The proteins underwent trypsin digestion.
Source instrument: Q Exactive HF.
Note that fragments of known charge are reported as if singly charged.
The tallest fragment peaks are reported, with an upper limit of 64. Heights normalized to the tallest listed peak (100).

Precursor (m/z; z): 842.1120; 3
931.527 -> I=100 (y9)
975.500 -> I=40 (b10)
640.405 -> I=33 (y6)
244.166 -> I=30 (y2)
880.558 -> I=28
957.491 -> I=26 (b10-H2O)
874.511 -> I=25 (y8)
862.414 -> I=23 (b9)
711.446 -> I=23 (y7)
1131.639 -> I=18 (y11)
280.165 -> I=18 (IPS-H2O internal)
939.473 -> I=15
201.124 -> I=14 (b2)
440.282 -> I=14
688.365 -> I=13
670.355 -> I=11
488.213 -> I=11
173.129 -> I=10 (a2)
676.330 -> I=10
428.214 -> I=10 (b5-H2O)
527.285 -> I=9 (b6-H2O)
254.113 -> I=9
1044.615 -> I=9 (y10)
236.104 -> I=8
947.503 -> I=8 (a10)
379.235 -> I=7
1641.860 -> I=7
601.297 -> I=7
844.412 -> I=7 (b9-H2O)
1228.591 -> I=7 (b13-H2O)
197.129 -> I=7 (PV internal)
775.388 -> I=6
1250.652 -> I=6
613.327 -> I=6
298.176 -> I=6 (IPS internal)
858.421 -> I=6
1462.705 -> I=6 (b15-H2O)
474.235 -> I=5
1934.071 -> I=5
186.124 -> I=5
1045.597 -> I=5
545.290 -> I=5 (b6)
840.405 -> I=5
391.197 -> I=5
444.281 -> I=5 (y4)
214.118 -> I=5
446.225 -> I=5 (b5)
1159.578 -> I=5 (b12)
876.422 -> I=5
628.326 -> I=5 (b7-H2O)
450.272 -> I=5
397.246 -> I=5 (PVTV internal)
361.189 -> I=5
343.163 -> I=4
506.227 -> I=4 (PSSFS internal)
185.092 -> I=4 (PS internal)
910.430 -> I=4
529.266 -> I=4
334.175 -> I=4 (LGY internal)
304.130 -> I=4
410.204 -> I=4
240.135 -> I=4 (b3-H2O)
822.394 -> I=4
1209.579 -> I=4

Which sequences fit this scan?
VTGSTVTTDIPSSFSLGYAPVTVPK
Posterior probability: 99%

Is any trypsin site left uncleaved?
No.

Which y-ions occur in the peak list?
y2, y4, y6, y7, y8, y9, y10 and y11.

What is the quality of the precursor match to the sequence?
The mass error is +1.3 ppm, as the calculated m/z is 842.1109.

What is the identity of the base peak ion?
m/z 931.527 is labelled y9, which refers to the last 9 residues (GYAPVTVPK), charge 1+.